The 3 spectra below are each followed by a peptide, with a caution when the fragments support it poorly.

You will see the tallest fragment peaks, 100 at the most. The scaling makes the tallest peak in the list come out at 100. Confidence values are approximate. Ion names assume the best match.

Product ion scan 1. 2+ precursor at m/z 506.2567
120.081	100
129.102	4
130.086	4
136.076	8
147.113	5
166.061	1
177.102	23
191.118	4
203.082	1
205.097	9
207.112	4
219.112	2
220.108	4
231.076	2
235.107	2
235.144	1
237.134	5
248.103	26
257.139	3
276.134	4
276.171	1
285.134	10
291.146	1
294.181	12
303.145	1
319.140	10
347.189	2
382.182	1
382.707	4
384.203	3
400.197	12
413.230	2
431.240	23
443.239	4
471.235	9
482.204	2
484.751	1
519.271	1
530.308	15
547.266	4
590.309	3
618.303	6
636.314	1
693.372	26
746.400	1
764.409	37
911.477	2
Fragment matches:
Imm-F	120.081
y1-H2O	129.102
y1-NH3	130.086
Imm-Y	136.076
y1	147.113
int. FA-CO	191.118
int. AY-CO	207.112
int. FA	219.112
a2	220.108
int. AY	235.107
int. VH	237.134
b2	248.103
int. HF-CO	257.139
y2-H2O	276.171
int. HF	285.134
a3	291.146
y2	294.181
b3	319.140
y5++	347.189
y6++	382.707
int. VHF	384.203
int. YVH	400.197
y3-H2O	413.230
y3	431.240
int. AYVH	471.235
b4	482.204
y4	530.308
int. YVHF	547.266
y5	693.372
y6	764.409
y7	911.477
Top hit: (carb)-GFAYVHFK
Posterior probability: 80%
Other possibilities: other 20%

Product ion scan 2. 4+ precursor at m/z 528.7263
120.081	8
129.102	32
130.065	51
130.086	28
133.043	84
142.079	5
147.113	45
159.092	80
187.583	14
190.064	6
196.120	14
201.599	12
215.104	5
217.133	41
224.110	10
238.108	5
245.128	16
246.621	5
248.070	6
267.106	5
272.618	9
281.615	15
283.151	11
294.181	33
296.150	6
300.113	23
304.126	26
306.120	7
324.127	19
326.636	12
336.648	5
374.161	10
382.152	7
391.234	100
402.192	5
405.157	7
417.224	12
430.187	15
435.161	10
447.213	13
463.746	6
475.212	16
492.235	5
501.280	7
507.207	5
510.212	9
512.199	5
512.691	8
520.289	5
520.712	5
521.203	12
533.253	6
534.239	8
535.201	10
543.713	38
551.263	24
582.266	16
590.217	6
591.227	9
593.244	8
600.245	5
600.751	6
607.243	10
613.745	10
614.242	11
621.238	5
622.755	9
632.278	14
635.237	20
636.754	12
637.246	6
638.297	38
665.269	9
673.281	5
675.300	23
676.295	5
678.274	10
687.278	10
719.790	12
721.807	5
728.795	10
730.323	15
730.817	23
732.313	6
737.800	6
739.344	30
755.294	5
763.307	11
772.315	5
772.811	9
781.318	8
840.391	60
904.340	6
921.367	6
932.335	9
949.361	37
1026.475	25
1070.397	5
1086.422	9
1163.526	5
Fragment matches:
Imm-F	120.081
y1-H2O	129.102
y1-NH3	130.086
Imm-C(cam)	133.043
y1	147.113
Imm-W	159.092
b2++	187.583
a1	190.064
y3++	196.120
int. PF-CO	217.133
b3++	238.108
int. PF	245.128
int. SC(cam)	248.070
y2	294.181
int. GEH-H2O	306.120
int. GEH	324.127
b2	374.161
b5++	382.152
y3	391.234
int. C(cam)PF	405.157
a3	447.213
b3	475.212
int. GEHW	510.212
y4-H2O	533.253
y4-NH3	534.239
b8-NH3++	535.201
b8++	543.713
y4	551.263
y9++	582.266
a4	607.243
y15+++	632.278
b4	635.237
b9++	636.754
y5	638.297
y11++	675.300
b10-H2O++	678.274
b10++	687.278
b11-H2O++	728.795
y12-H2O++	730.323
y12-NH3++	730.817
b11++	737.800
y6	739.344
b12-H2O++	772.315
b12-H2O++ isotope	772.811
b12++	781.318
y7	840.391
a7	921.367
b7-NH3	932.335
b7	949.361
y8	1026.475
b8	1086.422
y9	1163.526
Top hit: (cam)-C(cam)RTC(cam)QGEHWTTSC(cam)PFK
Posterior probability: 85%
Other possibilities: other 15%
Formula: C87H130N28O28S3
Precursor mass error: -0.5 ppm
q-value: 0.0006

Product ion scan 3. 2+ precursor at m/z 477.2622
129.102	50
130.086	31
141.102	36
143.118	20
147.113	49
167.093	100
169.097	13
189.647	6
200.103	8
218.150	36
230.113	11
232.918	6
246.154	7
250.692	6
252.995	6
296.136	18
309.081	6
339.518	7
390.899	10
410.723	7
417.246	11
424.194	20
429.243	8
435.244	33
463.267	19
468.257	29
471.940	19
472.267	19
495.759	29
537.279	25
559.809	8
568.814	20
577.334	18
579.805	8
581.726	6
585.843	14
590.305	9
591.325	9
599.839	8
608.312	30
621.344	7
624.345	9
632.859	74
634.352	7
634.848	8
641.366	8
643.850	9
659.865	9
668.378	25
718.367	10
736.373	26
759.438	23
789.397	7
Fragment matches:
y1-H2O	129.102
y1-NH3	130.086
y1	147.113
a1	167.093
int. AQ	200.103
y2	218.150
int. TQ	230.113
b2	296.136
y4	417.246
b3	424.194
p-H2O++	468.257
b4	537.279
b5-H2O	590.305
b5	608.312
y6-NH3	641.366
b6-H2O	718.367
b6	736.373
y7	759.438
b7-H2O	789.397
Top hit: (cam)-HTQIAQAK
Posterior probability: 45%
Other possibilities: H(cam)TQIAQAK 45%

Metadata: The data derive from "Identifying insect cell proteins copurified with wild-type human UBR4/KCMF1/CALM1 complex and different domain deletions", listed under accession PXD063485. The sample comes from Trichoplusia ni. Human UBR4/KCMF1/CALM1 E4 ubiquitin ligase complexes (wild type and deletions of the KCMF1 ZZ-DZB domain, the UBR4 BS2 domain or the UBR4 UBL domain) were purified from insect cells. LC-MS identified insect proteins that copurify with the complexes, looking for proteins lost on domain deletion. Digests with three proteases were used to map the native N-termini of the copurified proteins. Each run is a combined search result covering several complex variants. Proteolytic enzyme: trypsin. Instrument: Orbitrap Exploris 480; fragmentation: HCD.